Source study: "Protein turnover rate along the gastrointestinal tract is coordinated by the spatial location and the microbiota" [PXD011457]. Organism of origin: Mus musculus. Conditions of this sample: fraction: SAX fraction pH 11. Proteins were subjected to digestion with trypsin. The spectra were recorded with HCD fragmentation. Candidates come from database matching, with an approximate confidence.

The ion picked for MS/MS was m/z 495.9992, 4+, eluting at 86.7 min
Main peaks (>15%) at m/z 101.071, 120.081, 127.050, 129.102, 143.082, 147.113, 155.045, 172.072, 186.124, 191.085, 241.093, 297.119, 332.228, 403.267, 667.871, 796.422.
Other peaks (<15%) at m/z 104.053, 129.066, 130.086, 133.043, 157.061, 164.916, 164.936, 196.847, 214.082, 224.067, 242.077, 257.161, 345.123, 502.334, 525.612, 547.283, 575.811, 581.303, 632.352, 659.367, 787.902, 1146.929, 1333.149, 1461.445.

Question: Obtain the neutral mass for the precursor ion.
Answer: Using (m/z − 1.00728) × 4, the mass is 1979.968 Da.

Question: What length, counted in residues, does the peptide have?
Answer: Number of residues: 18.

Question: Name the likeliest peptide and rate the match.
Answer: GNSMQEALRFGC[+57.0215]QVAGKK
How sure: 99%

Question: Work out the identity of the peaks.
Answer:
Q immonium: 101.071
M immonium: 104.053
F immonium: 120.081
internal AG: 129.066
y1-H2O: 129.102
y1-NH3: 130.086
C(cam) immonium: 133.043
y1: 147.113
b2-NH3: 155.045
b2: 172.072
internal GK: 186.124
b3-H2O: 241.093
b3-NH3: 242.077
internal AGK: 257.161
y3: 332.228
y4: 403.267
y5: 502.334
y10++: 575.811
y11++: 632.352
y12++: 667.871
y14-NH3++: 787.902
y14++: 796.422

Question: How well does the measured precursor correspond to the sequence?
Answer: Taking 495.9990 as the calculated m/z, the error equals +0.4 ppm.

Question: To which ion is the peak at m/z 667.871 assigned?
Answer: m/z 667.871 is assigned as y12++, that is, the last 12 residues (ALRFGCQVAGKK), charge 2+.